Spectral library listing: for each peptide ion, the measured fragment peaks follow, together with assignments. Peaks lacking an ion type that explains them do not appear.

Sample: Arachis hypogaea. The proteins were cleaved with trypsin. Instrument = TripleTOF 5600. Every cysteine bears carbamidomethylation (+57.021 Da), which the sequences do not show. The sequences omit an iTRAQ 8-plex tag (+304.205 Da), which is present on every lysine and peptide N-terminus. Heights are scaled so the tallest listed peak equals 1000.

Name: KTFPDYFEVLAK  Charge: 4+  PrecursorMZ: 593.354
```text
mz:451.316 int:1000 = y1
mz:1197.720 int:962 = b5
mz:1360.783 int:686 = b6
mz:522.347 int:489 = y2
mz:985.625 int:456 = b3
mz:1636.914 int:437 = b8
mz:305.213 int:346 = intact tag
mz:635.435 int:333 = y3
mz:1507.843 int:301 = b7
mz:838.554 int:259 = b2
mz:957.622 int:228 = a3
mz:369.254 int:227 = b1^2
```
Confidence: 0.99

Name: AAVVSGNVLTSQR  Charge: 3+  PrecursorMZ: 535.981
```text
mz:447.284 int:1000 = b2
mz:546.351 int:761 = b3
mz:376.251 int:682 = b1
mz:491.261 int:507 = y4
mz:604.345 int:499 = y5
mz:645.428 int:304 = b4
mz:419.293 int:163 = a2
```
Confidence: 0.99

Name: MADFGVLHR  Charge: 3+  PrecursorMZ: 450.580
```text
mz:622.321 int:1000 = b3
mz:436.254 int:777 = b1
mz:425.261 int:750 = y3
mz:175.116 int:748 = y1
mz:581.353 int:643 = y5
mz:312.176 int:401 = y2
mz:305.212 int:340 = intact tag
mz:295.149 int:312 = y2-NH3
mz:507.289 int:239 = b2
mz:728.430 int:210 = y6
mz:524.323 int:137 = y4
mz:826.418 int:93 = b5
```
Confidence: 0.99